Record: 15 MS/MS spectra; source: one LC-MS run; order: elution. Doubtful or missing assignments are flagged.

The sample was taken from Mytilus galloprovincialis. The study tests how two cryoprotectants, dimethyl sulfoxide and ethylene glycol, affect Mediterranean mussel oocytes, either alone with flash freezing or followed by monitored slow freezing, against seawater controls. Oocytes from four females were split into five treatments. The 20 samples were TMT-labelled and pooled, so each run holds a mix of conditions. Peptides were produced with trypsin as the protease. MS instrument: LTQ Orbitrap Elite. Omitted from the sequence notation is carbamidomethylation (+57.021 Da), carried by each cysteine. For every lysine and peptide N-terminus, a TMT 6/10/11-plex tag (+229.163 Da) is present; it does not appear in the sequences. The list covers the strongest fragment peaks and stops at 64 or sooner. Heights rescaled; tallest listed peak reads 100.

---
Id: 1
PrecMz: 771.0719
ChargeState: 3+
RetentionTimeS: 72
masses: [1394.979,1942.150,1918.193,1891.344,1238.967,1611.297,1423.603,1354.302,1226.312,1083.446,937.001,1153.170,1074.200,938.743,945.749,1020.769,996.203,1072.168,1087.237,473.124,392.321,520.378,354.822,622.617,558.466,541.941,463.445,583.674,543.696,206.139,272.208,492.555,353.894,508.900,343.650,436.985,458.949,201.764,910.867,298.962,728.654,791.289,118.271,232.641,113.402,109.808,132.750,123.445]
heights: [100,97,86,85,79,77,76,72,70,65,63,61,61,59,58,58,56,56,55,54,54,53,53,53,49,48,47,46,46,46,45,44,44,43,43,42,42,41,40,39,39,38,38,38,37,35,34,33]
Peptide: unknown
Observed mass: 2310.194 Da

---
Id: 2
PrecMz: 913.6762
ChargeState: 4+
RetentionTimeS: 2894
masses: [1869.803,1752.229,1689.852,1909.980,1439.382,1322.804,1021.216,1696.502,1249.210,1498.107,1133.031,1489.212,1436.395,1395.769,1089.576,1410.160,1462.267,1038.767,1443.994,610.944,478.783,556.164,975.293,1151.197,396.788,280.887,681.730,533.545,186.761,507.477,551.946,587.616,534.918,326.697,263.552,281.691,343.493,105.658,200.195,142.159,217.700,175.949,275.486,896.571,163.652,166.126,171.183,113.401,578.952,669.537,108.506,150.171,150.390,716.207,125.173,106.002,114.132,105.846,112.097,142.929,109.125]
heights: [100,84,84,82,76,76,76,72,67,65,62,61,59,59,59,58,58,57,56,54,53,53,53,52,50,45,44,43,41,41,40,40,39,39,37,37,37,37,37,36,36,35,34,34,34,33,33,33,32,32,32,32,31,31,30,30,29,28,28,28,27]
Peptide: unidentified
Observed mass: 3650.676 Da

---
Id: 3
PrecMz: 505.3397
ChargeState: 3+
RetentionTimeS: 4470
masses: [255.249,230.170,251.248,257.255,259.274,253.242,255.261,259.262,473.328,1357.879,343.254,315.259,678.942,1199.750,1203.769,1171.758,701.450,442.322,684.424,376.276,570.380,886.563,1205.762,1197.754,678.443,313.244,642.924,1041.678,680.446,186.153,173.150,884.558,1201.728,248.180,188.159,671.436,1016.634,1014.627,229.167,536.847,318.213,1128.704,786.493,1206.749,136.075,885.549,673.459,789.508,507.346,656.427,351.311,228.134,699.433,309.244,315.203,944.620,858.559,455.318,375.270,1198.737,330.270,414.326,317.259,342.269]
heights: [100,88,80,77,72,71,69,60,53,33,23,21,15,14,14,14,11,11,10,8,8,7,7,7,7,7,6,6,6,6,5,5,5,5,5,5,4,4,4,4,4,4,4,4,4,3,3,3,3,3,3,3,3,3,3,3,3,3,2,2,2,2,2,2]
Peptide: IVQNKPK
P(correct): 85%
Runners-up: none in contention
Molecular formula: C61[13C]12H127N14[15N]3O16
Calculated mass: 1512.9960 Da
Observed mass: 1512.997 Da
Order not shown by the fragments: none
Annotation:
y1	376.276
y2	473.328
y4	944.620
y5^2	536.847
y6	1171.758
b1	343.254
b2	442.322
b3	570.380
b4	684.424
b5	1041.678
y2-H2O	455.318
a1	315.259
a2	414.326
a4	656.427
intact tag	230.170

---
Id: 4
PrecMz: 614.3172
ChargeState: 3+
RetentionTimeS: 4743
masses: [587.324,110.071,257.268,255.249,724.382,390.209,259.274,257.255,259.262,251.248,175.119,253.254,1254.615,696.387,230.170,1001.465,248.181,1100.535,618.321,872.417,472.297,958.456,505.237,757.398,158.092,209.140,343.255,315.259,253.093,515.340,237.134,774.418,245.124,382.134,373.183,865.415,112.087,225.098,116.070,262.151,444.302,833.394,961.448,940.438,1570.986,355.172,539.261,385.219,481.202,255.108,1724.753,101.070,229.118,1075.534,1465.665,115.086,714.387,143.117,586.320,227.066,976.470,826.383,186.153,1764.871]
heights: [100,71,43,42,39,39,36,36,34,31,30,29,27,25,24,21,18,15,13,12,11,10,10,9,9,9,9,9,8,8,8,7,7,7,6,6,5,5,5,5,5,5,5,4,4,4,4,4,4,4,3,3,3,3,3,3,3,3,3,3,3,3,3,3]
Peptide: DEIEVTFTATDQSR
P(correct): 35%
Runners-up: none in contention
Observed mass: 1839.930 Da
Annotation:
y1	175.119
y2	262.151
y3	390.209
y4	505.237
b3	587.324
y1-NH3	158.092
y2-NH3	245.124
y3-NH3	373.183
immonium Q	101.070
immonium R-NH3	112.087
intact tag	230.170

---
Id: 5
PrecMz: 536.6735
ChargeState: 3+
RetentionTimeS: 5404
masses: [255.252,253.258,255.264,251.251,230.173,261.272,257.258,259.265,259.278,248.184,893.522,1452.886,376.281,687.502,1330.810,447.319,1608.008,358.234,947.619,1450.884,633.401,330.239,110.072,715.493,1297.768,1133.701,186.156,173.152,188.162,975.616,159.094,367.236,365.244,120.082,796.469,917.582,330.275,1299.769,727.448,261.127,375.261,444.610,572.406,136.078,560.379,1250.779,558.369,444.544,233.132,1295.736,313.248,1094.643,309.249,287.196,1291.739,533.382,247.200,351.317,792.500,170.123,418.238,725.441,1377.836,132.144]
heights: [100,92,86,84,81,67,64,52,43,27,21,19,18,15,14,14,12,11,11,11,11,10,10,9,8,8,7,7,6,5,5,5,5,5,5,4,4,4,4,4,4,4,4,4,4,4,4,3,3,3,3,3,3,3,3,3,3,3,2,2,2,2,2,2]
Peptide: QKPYWAK
P(correct): 90%
Runners-up: none in contention
Molecular formula: C69[13C]12H125N14[15N]3O16
Calculated mass: 1606.9804 Da
From protein: GPI-anchor transamidase component GPAA1 (MGAL_10B049340, A0A8B6FPW3)
Location: 175-181
Observed mass: 1606.999 Da
Order not shown by the fragments: none
Annotation:
y1	376.281
y2	447.319
y3	633.401
y4	796.469
y5	893.522
y6	1250.779
b1	358.234
b2	715.493
b4	975.616
a1	330.239
a2	687.502
a4	947.619
p	1608.008
immonium Y	136.078
immonium W	159.094
intact tag	230.173

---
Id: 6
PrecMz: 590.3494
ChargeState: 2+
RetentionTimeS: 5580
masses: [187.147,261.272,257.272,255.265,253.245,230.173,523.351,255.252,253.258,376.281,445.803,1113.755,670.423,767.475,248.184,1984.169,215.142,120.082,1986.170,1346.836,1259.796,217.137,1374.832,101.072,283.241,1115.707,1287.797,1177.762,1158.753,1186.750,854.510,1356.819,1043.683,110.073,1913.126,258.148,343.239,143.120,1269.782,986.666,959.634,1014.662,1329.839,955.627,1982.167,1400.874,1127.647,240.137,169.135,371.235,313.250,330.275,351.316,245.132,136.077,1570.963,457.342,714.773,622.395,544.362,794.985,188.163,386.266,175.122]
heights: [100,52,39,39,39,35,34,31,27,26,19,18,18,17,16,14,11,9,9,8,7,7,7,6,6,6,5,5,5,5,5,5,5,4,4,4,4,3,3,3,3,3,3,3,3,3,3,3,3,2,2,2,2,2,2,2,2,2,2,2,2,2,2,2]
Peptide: not identified
Observed mass: 1178.684 Da

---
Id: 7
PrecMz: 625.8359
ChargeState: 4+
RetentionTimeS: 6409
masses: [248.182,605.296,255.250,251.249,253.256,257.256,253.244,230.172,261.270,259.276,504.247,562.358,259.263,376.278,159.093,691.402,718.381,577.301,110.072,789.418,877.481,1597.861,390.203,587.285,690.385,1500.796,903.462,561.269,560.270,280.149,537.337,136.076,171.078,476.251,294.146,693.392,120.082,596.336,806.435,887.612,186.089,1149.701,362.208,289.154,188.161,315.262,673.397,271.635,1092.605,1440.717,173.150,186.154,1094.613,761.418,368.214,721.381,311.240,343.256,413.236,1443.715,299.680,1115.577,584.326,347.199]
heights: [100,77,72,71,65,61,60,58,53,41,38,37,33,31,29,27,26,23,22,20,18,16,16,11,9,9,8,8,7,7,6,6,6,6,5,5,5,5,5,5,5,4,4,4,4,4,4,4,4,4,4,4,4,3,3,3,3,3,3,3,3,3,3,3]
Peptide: none found
Observed mass: 2499.314 Da

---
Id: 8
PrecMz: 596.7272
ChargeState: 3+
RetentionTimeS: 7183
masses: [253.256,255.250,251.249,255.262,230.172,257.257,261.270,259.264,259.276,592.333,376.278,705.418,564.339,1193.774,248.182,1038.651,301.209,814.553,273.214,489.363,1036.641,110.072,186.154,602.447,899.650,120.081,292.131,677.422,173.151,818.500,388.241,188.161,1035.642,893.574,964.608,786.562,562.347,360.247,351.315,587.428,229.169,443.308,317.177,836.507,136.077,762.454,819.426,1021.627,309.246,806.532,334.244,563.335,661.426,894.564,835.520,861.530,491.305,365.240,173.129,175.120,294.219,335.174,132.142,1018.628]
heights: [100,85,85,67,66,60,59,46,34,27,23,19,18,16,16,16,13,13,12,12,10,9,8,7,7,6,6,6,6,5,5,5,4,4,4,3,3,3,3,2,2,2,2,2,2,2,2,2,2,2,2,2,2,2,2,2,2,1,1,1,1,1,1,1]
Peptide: KLNIVSLADK
P(correct): 80%
Runners-up: none in contention
Observed mass: 1787.160 Da
Annotation:
y1	376.278
y2	491.305
y3	562.347
y5	762.454
y6	861.530
b1	587.428
b1^2	294.219
b3	814.553
a3	786.562
intact tag	230.172

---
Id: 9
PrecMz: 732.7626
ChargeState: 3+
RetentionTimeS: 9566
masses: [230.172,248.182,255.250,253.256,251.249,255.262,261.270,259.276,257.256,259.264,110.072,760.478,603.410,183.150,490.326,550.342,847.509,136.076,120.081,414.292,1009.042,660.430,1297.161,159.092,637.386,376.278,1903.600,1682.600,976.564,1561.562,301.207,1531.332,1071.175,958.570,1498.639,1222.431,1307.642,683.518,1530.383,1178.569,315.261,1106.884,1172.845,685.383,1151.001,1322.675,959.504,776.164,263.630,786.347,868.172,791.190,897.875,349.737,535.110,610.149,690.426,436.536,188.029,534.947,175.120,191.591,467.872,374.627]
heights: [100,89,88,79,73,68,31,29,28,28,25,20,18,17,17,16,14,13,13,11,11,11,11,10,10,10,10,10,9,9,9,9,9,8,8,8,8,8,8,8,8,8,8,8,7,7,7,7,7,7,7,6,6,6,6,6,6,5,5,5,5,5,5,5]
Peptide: IFIGTSQPIYSPLSSK
P(correct): 90%
Runners-up: none in contention
Molecular formula: C97[13C]8H168N20[15N]2O28
Calculated mass: 2195.2608 Da
From protein: Vesicular, overexpressed in cancer, prosurvival protein 1 (MGAL_10B035189, A0A8B6CCI6)
Location: 92-107
Observed mass: 2195.266 Da
Order not shown by the fragments: I1-F2, T5-Q7, P8-Y10, P12-L13
Annotation:
y1	376.278
y3	550.342
y5	760.478
y6	847.509
b2	490.326
b3	603.410
b4	660.430
b7	976.564
b7-H2O	958.570
a1	315.261
immonium F	120.081
immonium Y	136.076
intact tag	230.172

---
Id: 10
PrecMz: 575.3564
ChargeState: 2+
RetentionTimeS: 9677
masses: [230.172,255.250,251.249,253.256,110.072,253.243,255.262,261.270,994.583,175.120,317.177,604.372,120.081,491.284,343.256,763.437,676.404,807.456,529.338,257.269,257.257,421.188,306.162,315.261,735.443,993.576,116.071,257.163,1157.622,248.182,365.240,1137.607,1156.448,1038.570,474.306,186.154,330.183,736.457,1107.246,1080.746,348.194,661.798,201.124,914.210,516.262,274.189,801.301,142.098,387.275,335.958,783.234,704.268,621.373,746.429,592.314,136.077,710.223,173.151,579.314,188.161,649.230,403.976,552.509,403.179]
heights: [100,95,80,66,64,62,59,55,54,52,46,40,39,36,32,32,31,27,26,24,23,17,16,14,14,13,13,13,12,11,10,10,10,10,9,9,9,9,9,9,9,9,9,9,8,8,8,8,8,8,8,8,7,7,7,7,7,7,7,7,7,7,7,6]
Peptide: IWFSLVR
P(correct): 90%
Runners-up: none in contention
Molecular formula: C54[13C]4H89N12[15N]O11
Calculated mass: 1148.6909 Da
Observed mass: 1148.698 Da
Order not shown by the fragments: none
Annotation:
y1	175.120
y2	274.189
y3	387.275
y4	474.306
y5	621.373
y6	807.456
b1	343.256
b2	529.338
b3	676.404
b4	763.437
y2-NH3	257.163
a1	315.261
a4	735.443
int(FSL-H2O)	330.183
int(FSL)	348.194
int(WFS-H2O)	403.179
int(WFS)	421.188
immonium F	120.081
intact tag	230.172

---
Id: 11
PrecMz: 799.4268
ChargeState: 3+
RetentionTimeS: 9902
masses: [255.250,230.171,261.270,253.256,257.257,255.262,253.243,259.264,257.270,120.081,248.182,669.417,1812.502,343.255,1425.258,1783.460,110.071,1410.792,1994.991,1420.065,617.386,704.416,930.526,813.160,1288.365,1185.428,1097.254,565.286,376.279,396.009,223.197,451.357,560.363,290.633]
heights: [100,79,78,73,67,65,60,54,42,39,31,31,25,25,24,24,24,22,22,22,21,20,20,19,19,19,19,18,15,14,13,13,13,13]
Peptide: IPQTFNPMACFGVSGPSK
P(correct): 90%
Runners-up: none in contention
Molecular formula: C102[13C]8H172N24[15N]2O29S2
Calculated mass: 2395.2434 Da
From protein: Choline dehydrogenase (MGAL_10B092287, A0A8B6C6X3)
Location: 296-313
Observed mass: 2395.259 Da
Order not shown by the fragments: P2-T4, F5-N6, P7-V13, P16-S17
Annotation:
y1	376.279
y3	560.363
y4	617.386
y5	704.416
b1	343.255
b4	669.417
b6	930.526
immonium F	120.081
intact tag	230.171

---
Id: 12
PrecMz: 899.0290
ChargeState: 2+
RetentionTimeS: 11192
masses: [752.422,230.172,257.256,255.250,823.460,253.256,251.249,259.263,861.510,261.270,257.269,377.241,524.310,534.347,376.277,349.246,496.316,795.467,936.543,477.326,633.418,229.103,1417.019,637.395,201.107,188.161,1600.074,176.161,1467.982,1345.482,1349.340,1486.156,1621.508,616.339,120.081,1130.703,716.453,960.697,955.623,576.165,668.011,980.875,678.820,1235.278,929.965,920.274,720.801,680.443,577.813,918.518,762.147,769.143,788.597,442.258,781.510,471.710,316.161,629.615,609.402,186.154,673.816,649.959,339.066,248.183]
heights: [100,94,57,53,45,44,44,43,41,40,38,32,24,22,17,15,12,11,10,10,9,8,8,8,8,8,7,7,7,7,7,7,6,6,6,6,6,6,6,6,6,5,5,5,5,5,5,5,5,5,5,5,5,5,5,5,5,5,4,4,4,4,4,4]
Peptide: FFLDAIPMVGTK
P(correct): 99%
Runners-up: none in contention
Molecular formula: C80[13C]8H139N15[15N]2O20S
Calculated mass: 1796.0312 Da
Observed mass: 1796.043 Da
Order not shown by the fragments: P7-M8
Annotation:
y1	376.277
y2	477.326
y3	534.347
y4	633.418
y6	861.510
b1	377.241
b2	524.310
b3	637.395
b4	752.422
b5	823.460
b6	936.543
a1	349.246
a2	496.316
a3	609.402
a5	795.467
immonium F	120.081
intact tag	230.172

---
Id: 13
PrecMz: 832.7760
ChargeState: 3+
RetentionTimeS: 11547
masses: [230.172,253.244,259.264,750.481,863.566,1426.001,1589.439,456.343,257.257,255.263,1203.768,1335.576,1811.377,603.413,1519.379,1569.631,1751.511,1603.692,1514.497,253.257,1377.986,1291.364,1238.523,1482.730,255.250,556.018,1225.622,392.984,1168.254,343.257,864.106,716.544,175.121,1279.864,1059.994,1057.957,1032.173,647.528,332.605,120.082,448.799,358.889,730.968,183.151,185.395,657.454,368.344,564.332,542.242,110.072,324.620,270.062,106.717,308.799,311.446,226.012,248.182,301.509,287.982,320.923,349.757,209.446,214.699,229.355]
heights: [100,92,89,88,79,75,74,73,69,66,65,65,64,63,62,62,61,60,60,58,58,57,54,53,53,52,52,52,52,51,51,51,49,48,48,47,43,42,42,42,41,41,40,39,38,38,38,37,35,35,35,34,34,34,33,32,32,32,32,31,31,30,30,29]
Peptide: LIFFLLGQPSSEQNQESSSR
P(correct): 90%
Runners-up: none in contention
Molecular formula: C107[13C]4H175N28[15N]O36
Calculated mass: 2495.2859 Da
From protein: Ubiquitin carboxyl-terminal hydrolase 9/24 (MGAL_10B070485, A0A8B6GIG5)
Location: 984-1003
Observed mass: 2495.306 Da
Order not shown by the fragments: L6-Q8, S10-S19
Annotation:
y1	175.121
y11	1238.523
y12	1335.576
b1	343.257
b2	456.343
b3	603.413
b4	750.481
b5	863.566
immonium F	120.082
intact tag	230.172

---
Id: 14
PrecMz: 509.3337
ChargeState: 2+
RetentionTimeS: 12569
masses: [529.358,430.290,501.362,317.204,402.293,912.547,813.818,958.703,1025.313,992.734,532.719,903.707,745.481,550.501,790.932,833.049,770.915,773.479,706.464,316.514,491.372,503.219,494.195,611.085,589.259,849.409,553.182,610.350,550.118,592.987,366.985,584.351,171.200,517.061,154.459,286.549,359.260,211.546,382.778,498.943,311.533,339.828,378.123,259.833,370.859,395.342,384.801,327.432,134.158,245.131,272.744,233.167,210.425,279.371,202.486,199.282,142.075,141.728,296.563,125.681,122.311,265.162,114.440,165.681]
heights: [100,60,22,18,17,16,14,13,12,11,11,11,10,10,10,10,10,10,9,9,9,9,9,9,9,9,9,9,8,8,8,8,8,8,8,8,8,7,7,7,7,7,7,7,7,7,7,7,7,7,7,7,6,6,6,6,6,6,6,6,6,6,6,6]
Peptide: unidentified
Observed mass: 1016.653 Da

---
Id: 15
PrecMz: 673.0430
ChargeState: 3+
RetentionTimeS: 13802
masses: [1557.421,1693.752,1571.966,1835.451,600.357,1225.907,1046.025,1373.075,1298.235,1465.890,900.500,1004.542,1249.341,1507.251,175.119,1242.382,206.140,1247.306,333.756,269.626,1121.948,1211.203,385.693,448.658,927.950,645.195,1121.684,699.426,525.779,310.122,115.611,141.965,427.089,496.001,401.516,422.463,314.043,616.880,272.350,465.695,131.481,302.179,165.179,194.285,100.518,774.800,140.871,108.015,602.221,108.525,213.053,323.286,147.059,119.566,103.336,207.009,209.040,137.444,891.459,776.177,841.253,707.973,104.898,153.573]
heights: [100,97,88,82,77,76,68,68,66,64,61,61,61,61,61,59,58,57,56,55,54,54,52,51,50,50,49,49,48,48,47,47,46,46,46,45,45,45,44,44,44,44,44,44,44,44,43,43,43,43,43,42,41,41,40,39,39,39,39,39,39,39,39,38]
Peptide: IAEGVNSLLQMAAMLAR
P(correct): 60%
Runners-up: none in contention
Observed mass: 2016.107 Da
Annotation:
y1	175.119
y8	891.459
y9	1004.542
b4	600.357
b5	699.426
b7	900.500